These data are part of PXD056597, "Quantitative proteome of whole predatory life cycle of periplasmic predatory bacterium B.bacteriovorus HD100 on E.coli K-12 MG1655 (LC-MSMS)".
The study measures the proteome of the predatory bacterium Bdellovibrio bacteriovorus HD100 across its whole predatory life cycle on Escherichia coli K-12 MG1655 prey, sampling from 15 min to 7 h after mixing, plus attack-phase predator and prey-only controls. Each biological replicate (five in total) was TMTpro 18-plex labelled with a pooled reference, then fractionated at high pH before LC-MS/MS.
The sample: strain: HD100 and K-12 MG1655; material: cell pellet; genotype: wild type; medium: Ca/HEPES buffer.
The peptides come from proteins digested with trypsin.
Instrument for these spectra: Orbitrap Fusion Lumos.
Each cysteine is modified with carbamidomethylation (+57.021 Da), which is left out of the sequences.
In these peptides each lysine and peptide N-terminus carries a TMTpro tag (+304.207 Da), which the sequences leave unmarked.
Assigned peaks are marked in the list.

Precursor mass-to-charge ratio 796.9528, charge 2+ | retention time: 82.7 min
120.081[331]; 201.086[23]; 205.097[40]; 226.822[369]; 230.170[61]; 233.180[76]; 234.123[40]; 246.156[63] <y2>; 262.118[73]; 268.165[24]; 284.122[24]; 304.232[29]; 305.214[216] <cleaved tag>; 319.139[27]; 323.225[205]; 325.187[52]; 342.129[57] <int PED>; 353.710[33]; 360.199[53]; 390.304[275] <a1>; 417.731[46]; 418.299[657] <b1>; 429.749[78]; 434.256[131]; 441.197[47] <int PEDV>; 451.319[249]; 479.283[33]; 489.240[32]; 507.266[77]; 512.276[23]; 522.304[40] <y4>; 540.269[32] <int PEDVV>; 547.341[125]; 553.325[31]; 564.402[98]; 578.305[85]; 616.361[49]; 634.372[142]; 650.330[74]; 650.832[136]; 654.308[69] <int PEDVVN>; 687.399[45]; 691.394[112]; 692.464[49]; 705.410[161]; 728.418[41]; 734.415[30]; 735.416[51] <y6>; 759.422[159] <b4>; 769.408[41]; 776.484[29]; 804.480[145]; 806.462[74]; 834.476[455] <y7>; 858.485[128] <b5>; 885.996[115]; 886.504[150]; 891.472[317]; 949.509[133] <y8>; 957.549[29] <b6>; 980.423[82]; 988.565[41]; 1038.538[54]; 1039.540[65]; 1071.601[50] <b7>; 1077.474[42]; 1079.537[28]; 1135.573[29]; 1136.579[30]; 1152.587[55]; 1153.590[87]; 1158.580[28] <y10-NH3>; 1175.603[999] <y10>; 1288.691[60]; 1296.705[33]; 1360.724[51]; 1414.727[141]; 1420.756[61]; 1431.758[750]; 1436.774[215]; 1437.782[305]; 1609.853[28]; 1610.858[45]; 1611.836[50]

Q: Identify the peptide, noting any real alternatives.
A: LPEDVVNYIAR
Chance of being right: 99%

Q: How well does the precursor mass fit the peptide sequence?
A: The deviation from the calculated m/z of 796.9520 is +1.0 ppm.

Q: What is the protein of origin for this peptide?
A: Chromosomal replication initiator protein DnaA (dnaA, Q6MRS1), residues 319 to 329.